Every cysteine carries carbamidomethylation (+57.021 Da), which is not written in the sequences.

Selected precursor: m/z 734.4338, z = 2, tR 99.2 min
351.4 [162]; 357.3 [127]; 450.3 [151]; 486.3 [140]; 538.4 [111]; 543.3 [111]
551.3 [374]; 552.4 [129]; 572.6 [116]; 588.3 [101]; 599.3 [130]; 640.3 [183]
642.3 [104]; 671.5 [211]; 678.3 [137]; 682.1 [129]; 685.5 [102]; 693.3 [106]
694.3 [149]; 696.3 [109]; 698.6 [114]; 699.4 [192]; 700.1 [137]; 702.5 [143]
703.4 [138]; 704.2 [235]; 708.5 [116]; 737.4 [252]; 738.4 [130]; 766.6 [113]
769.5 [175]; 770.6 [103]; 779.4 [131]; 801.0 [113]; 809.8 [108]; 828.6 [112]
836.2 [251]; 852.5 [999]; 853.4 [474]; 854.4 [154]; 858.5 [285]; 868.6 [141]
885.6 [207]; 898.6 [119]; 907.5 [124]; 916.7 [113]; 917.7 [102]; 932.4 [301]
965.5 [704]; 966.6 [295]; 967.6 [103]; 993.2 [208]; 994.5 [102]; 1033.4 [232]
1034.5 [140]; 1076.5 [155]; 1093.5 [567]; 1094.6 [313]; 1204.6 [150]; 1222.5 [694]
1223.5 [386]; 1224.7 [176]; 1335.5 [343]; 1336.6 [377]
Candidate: K(+4)LEQLDWTVGLR(+6) - firm
Monoisotopic mass: 1466.8490 Da; Backbone bonds with an ion: 9 of 11; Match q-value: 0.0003; Taxon: Homo sapiens; Measured neutral mass: 1466.853 Da; Order not shown by the fragments: G10-R12
Fragment ions: 351.4: y3, 450.3: y4, 486.3: b4-NH3, 551.3: y5, 552.4: y5 isotope, 588.3: a5, 599.3: b5-NH3, 737.4: y6, 738.4: y6 isotope, 852.5: y7, 853.4: y7 isotope, 965.5: y8, 966.6: y8 isotope, 1093.5: y9, 1094.6: y9 isotope, 1204.6: y10-H2O, 1222.5: y10, 1223.5: y10 isotope, 1335.5: y11

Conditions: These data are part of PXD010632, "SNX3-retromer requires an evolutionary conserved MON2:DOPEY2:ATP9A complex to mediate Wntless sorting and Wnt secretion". Derived from Homo sapiens. Recorded for this sample: strain: RPE-1; material: cell lysate; extract: GFP nanotrap immunoprecipitation; silac channels: GFP (light), GFP-SNX3 (medium), GFP-SNX12 (heavy). Enzymatic digestion was performed using trypsin. The instrument was LTQ Orbitrap Velos, and the fragmentation method was CID. Low-resolution MS/MS; allow 0.5 m/z on fragment masses.